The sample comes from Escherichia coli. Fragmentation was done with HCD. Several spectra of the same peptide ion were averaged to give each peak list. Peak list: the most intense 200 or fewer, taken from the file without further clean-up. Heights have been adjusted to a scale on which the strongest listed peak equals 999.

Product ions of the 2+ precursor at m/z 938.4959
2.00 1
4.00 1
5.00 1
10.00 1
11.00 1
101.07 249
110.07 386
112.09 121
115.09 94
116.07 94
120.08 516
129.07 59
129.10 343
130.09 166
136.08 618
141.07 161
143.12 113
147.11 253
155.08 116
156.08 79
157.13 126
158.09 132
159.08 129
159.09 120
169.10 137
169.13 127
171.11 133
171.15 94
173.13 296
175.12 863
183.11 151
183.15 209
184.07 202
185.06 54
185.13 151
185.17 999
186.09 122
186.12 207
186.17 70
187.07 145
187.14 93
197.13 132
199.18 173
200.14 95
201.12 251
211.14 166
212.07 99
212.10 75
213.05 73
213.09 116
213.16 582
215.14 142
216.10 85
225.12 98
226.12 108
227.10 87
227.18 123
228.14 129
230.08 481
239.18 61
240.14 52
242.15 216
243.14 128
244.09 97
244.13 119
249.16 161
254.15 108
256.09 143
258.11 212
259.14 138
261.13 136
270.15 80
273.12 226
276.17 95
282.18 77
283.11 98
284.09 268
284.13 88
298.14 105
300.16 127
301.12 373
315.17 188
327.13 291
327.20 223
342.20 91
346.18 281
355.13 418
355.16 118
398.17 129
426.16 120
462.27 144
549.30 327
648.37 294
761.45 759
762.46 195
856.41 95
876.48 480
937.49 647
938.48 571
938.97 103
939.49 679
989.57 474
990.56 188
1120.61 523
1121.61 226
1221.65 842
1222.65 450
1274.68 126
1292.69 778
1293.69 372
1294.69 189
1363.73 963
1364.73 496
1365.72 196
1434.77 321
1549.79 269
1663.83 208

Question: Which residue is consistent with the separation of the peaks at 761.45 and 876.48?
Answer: The gap amounts to 115.03; the matching residue is aspartate (D) at residue mass 115.03.

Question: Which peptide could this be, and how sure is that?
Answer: LVNN[Deamidated]AAATMIDIVSSVTR
Certainty: very strong
Other possibilities: none in contention

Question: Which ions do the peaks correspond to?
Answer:
112.09  imm R-NH3
158.09  y1-NH3+
159.08  int(N[Deamidated]A-CO)
173.13  int(VT-CO)
175.12  y1+
183.11  int(VT-H2O)
185.17  a2+
186.17  a2+ M+1
187.07  int(N[Deamidated]A)
201.12  int(VT)
213.16  b2+
226.12  int(AAT-H2O)
230.08  int(NN[Deamidated])
244.13  int(AAT)
258.11  int(N[Deamidated]AA)
259.14  y2-NH3+
276.17  y2+
301.12  int(NN[Deamidated]A)
315.17  int(AAAT)
327.20  b3+
342.20  int(IDI)
346.18  int(TMI)
462.27  y4+
549.30  y5+
648.37  y6+
761.45  y7+
762.46  y7+ M+1
876.48  y8+
989.57  y9+
990.56  y9+ M+1
1120.61  y10+
1121.61  y10+ M+1
1221.65  y11+
1222.65  y11+ M+1
1274.68  y12-H2O+
1292.69  y12+
1293.69  y12+ M+1
1294.69  y12+ M+2
1363.73  y13+
1364.73  y13+ M+1
1365.72  y13+ M+2
1434.77  y14+
1549.79  y15+
1663.83  y16+

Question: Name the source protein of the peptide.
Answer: Methyl-accepting chemotaxis protein IV (tap, P07018), residues 430 to 447.

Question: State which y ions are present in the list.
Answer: y1, y2, y4, y5, y6, y7, y8, y9, y10, y11, y12, y13, y14, y15 and y16.

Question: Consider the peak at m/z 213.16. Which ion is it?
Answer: The peak at m/z 213.16 belongs to b2+, i.e. the first 2 residues (LV), charge 1+.